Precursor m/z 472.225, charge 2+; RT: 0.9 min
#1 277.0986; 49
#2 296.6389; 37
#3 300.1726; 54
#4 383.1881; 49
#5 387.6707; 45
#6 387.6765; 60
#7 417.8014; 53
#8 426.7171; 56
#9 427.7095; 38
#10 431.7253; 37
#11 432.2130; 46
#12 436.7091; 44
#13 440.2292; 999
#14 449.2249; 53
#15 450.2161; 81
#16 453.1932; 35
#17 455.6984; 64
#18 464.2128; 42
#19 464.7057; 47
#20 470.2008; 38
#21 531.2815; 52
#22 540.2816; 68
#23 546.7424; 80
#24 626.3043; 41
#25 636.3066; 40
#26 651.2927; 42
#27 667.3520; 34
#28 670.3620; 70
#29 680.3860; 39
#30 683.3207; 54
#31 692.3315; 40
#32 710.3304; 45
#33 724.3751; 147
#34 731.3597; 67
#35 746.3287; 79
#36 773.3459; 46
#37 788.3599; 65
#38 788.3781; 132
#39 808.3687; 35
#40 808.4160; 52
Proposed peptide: AVM[Oxidation]REQGH [0.90]
Modifications: oxidation on M3
Molecular formula: C37H62N14O13S
Calculated monoisotopic mass: 942.4341 Da
Share of listed intensity explained: 51%
Bond coverage: 6 of 7
Observed mass: 942.435 Da
Peaks accounted for: 427.71 = y7-H2O++ | 436.71 = y7++ | 440.23 = prec-CH4SO++ | 470.20 = y4 | 626.30 = y5 | 724.38 = b7-CH4SO | 731.36 = b6 | 773.35 = y6 | 788.38 = b7 | 808.42 = y7-CH4SO

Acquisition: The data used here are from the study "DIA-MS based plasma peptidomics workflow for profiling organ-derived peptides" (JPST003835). The origin of the sample is Mus musculus. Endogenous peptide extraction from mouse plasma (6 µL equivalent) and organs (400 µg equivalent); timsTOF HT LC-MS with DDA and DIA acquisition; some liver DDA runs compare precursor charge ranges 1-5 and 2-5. Sample conditions: material: liver; extract: endogenous peptide extract. No enzymatic digestion preceded the measurement of these peptides. MS/MS acquired on timsTOF HT.